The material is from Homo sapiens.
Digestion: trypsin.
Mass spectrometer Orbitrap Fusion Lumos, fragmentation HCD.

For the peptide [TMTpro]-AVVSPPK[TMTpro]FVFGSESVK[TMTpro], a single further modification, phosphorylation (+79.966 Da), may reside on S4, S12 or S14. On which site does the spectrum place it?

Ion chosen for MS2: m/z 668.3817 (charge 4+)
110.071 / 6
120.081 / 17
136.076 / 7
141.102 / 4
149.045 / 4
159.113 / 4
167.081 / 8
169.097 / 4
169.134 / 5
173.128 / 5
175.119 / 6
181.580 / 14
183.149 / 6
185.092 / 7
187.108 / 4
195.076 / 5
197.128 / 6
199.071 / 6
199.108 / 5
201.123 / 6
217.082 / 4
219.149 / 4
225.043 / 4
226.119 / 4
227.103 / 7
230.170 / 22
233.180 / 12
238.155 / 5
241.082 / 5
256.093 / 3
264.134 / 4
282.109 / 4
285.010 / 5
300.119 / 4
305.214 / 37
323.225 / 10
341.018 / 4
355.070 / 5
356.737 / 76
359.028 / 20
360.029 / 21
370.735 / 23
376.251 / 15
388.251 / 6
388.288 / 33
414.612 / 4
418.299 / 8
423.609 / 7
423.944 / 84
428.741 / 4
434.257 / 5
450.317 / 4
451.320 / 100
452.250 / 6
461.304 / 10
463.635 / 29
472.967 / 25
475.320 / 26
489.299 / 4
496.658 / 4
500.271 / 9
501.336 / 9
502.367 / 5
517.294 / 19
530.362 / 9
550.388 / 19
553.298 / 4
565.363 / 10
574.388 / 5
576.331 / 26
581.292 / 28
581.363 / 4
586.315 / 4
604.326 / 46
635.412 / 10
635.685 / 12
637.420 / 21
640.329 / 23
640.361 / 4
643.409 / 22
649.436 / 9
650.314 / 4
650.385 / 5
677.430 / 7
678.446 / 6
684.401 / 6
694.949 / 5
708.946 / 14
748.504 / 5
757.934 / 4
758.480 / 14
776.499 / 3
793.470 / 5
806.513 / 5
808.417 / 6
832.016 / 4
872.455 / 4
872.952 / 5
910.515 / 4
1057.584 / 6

S4 is the site: [TMTpro]-AVVS[Phospho]PPK[TMTpro]FVFGSESVK[TMTpro]. The observation of b7++ at 684.401, y6 at 910.515 and y7 at 1057.584 is consistent with S4 and inconsistent with S12. Compatible with y3 at 637.420, b7++ at 684.401 and y7 at 1057.584: S4. Not compatible: S14.

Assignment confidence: 99%
Annotation:
ion	m/z
F immonium	120.081
whole tag	305.214
b1	376.251
y1	451.320
b2	475.320
y2	550.388
b3	574.388
b7-H3PO4++	635.412
y3	637.420
b4-H3PO4	643.409
int PK[TMTpro]F	677.430
b7++	684.401
b8-H3PO4++	708.946
b8++	757.934
b9-H3PO4++	758.480
int PK[TMTpro]FV	776.499
b10-H3PO4++	832.016
y6	910.515
y7	1057.584